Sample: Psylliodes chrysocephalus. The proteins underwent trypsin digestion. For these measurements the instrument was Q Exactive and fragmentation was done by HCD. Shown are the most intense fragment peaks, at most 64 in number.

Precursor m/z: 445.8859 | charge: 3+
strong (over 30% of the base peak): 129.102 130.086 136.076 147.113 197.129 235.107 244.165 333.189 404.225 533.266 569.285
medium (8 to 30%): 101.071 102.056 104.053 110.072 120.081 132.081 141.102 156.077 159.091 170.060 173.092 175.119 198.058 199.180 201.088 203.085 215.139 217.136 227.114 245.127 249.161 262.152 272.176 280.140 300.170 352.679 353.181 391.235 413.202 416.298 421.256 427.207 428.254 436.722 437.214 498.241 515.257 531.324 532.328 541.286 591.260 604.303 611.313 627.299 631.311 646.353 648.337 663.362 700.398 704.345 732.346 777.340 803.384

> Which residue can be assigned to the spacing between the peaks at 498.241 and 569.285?
The gap equals 71.044 and corresponds to alanine (A), which has a residue mass of 71.037.

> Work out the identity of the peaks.
175.119 = y1, 262.152 = y2, 333.189 = y3, 404.225 = y4, 533.266 = y5, 604.303 = y6, 280.140 = b3, 427.207 = b4, 498.241 = b5, 569.285 = b6, 732.346 = b7, 803.384 = b8, 245.127 = y2-NH3, 515.257 = y5-H2O, 541.286 = a6, 173.092 = int. AE-CO, 201.088 = int. AE, 235.107 = int. AY, 102.056 = immonium E, 110.072 = immonium H, 120.081 = immonium F, 136.076 = immonium Y

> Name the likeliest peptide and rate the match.
AAHFAAYAEAASR (near certain)

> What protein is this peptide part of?
Cuticle protein (PSYICH_LOCUS11460, A0A9P0D3J0), residues 129 to 141.

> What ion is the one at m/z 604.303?
Ion: y6. m/z: 604.303. Corresponds to the last 6 residues (AEAASR), charge 1+.

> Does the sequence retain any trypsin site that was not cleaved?
No.